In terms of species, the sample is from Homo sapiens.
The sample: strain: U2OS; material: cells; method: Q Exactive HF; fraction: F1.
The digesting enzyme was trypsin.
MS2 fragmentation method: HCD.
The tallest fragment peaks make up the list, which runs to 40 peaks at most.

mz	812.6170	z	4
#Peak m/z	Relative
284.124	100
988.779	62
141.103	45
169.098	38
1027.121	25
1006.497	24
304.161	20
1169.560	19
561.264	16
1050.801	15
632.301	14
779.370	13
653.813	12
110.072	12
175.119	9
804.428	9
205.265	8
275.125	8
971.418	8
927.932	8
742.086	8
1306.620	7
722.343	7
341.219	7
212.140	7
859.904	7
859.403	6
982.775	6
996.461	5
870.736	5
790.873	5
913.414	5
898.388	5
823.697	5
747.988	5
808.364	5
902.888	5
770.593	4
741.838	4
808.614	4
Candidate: PADPEEQQSHHHHHHHHYGGLFAGAEER, almost certain, 99%
Modified residues: none
Chemical formula: C140H191N49O43
Calculated mass: 3246.4265 Da
Mass error: +3.8 ppm
Intensity explained: 92%
Taxon: Homo sapiens
Order not shown by the fragments: P4-E5, E6-H11, G19-L21, G24-E26
Ion assignments: immonium H (110.072), a2 (141.103), b2 (169.098), y1 (175.119), internal HH (275.125), b3 (284.124), y2 (304.161), y5 (561.264), y6 (632.301), y12++ (653.813), y13++ (722.343), y25++++ (741.838), y25++++ iso1 (742.086), b18+++ (747.988), y26++++ (770.593), y7 (779.370), y14++ (790.873), prec-NH3++++ (808.364), prec-NH3++++ iso1 (808.614), b21+++ (823.697), y15++ (859.403), y15++ iso1 (859.904), b15++ (902.888), y23+++ (913.414), y16++ (927.932), b16++ (971.418), y25+++ (988.779), y17++ (996.461), y10 (1006.497), y26+++ (1027.121), y27+++ (1050.801), y11 (1169.560), y12 (1306.620)